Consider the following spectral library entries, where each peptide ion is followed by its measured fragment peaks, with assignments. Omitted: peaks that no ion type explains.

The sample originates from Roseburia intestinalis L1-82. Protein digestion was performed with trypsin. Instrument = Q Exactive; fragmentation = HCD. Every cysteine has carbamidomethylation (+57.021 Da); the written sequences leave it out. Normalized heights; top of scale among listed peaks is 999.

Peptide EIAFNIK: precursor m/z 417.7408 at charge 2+
84.045 / 164 imm(E-H2O); 84.081 / 136 imm(K-NH3);
86.097 / 999 imm(L/I); 87.056 / 172 imm(N);
102.055 / 117 a1; 120.081 / 521 imm(F);
129.102 / 213 y1-H2O; 130.086 / 106 y1-NH3;
147.113 / 278 y1; 191.118 / 139 internal AF-CO;
200.139 / 149 internal NI-CO; 215.139 / 552 a2;
219.112 / 116 internal AF; 225.123 / 93 b2-H2O;
228.134 / 40 internal NI; 243.133 / 48 b2;
260.196 / 201 y2; 262.118 / 155 internal FN;
296.160 / 33 b3-H2O; 296.676 / 55 y5²⁺;
333.155 / 297 internal AFN; 357.213 / 73 y3-NH3;
374.239 / 276 y3; 446.239 / 48 internal IAFN;
521.308 / 298 y4; 592.345 / 484 y5
How sure: firm, 99%

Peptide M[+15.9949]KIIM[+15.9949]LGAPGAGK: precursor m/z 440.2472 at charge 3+
129.102 / 612 y1-H2O; 130.086 / 186 y1-NH3;
147.113 / 258 y1; 155.081 / 143 internal PG;
186.124 / 112 y2-H2O; 204.134 / 239 y2;
215.126 / 473 y5²⁺; 226.118 / 187 internal GAP;
275.171 / 163 y3; 276.139 / 91 b2;
283.140 / 156 internal GAPG; 325.173 / 132 b5²⁺;
332.192 / 250 y4; 389.221 / 96 b3;
429.245 / 999 y5; 500.282 / 192 y6;
502.306 / 162 b4; 557.304 / 295 y7;
585.344 / 96 b5-CH4SO; 649.339 / 131 b5;
670.387 / 106 y8
How sure: firm, 99%

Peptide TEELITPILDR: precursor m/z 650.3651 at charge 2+
102.055 / 118 imm(E); 175.119 / 481 y1;
183.149 / 54 internal PI-CO; 197.128 / 70 internal IT-H2O;
203.102 / 773 a2; 211.144 / 49 internal PI;
213.087 / 87 b2-H2O; 215.139 / 180 internal IT;
229.118 / 76 internal LD; 231.097 / 999 b2;
243.134 / 139 internal EL; 259.092 / 92 internal EE;
342.129 / 81 b3-H2O; 360.140 / 696 b3;
372.176 / 47 internal EEL; 403.230 / 43 y3;
439.255 / 66 internal PILD; 445.229 / 51 a4;
455.214 / 60 b4-H2O; 473.224 / 210 b4;
596.340 / 43 y5-NH3; 613.366 / 515 y5;
714.414 / 684 y6; 827.498 / 520 y7;
940.582 / 286 y8; 1069.625 / 317 y9
How sure: firm, 99%